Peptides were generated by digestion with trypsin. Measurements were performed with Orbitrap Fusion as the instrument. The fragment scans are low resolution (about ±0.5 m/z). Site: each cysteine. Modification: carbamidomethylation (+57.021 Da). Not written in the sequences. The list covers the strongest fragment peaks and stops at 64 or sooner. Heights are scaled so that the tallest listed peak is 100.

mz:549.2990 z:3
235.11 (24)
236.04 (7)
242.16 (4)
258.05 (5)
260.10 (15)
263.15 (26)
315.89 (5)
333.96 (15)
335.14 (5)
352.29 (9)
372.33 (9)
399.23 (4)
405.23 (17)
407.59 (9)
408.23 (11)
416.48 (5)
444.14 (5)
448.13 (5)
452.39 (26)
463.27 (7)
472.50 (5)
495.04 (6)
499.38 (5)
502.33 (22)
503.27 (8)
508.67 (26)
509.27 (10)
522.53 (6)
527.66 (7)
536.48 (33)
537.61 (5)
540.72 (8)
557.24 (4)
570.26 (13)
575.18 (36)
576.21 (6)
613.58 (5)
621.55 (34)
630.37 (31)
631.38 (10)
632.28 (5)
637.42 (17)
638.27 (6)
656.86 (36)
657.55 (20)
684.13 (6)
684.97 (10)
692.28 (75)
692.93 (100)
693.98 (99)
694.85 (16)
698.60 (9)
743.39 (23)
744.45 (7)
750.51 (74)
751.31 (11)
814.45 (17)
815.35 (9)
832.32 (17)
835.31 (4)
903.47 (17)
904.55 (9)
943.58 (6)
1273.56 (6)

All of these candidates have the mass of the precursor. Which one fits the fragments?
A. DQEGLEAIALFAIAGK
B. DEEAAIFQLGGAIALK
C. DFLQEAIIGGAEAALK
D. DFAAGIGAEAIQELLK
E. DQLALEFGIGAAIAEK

DFAAGIGAEAIQELLK (D).

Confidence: 0.99
Ion assignments:
ion	m/z
y2	260.10
y4	502.33
y5	630.37
y6	743.39
y6++	372.33
y7	814.45
y8	943.58
y8++	472.50
y10++	536.48
y12++	621.55
y13++	656.86
y14++	692.28
b2	263.15
b3	333.96
b4	405.23
b6	575.18
b7	632.28
b8++	352.29
b9	832.32
b10	903.47
b10++	452.39
b11++	508.67
b13	1273.56
b13++	637.42
b15++	750.51
y2-H2O	242.16
y8-H2O++	463.27
b5-H2O	444.14
b6-H2O	557.24
b14-H2O++	684.97
a2	235.11
b9-H2O++ or y7++	407.59
y4 M+1	503.27
b6 M+1	576.21
y5 M+1	631.38
y6 M+1	744.45
y7 M+1	815.35
b10 M+1	904.55